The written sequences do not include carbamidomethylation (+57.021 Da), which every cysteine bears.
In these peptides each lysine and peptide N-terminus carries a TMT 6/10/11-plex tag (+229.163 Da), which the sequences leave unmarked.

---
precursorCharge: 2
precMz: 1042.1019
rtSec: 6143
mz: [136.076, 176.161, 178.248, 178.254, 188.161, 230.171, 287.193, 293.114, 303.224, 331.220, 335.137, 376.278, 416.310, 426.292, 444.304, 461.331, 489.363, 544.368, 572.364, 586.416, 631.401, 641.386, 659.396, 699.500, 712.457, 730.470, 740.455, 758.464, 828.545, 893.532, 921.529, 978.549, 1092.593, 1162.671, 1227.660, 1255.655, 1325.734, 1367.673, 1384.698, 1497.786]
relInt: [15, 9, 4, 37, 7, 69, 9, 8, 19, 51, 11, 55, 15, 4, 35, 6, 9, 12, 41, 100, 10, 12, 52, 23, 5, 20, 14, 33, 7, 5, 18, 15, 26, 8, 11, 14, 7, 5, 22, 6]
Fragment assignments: 586.416: y3 | 230.171: cleaved tag | 376.278: y1 | 659.396: b4 | 331.220: b1 | 572.364: b3 | 444.304: b2 | 758.464: b5 | 1092.593: b8 | 699.500: y4 | 1384.698: b10 | 730.470: a5 | 303.224: a1 | 921.529: b6 | 978.549: b7 | 136.076: imm Y | 416.310: a2 | 740.455: b5-H2O | 1255.655: b9 | 544.368: a3 | 641.386: b4-H2O | 335.137: int. YGN | 1227.660: a9 | 631.401: a4 | 489.363: y2 | 293.114: int. YE | 1162.671: y8 | 1325.734: y9 | 828.545: y5 | 1497.786: b11 | 893.532: a6 | 1367.673: b10-NH3 | 426.292: b2-H2O
Proposed peptides:
  TIQSVYGNYELPLK (almost certain)
PTMs: only the fixed ones; Chemical formula: C91[13C]8H157N19[15N]2O27; Intensity explained: 91%; Protein: Hydrogenase, Fe-only (Dhaf_4621, B8FXM1); Residues the ladder does not order: none

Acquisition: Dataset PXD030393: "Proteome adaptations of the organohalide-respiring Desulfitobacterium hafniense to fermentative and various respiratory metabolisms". The material is from Desulfitobacterium hafniense DCB-2. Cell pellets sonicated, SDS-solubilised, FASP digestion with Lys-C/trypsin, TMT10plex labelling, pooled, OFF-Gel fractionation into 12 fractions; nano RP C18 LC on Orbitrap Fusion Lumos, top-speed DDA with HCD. Sample conditions: strain: DCB-2; material: cells; extract: OFF-Gel peptide fraction; fraction: 07. The protease used was trypsin. Note that the data were acquired on Orbitrap Fusion Lumos with HCD fragmentation.